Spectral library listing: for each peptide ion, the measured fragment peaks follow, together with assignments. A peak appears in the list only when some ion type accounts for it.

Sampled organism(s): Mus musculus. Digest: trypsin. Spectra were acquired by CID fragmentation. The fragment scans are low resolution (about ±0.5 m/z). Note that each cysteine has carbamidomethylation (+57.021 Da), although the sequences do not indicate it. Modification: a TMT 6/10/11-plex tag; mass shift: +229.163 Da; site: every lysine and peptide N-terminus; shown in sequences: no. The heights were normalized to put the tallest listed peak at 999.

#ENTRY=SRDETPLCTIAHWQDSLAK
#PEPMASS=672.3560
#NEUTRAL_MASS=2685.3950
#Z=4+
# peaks
- 294.70  97 = b3²⁺
- 376.31  240 = y1
- 447.35  657 = y2
- 642.57  999 = b14³⁺ or y9²⁺
- 647.36  278 = y4
- 680.88  644 = b15³⁺
- 701.76  126 = b10²⁺
- 709.97  529 = b16³⁺
- 737.72  813 = b11²⁺
- 762.32  374 = y5
- 806.11  910 = b12²⁺
- 890.43  181 = y6
$$$$
Assignment confidence: 0.99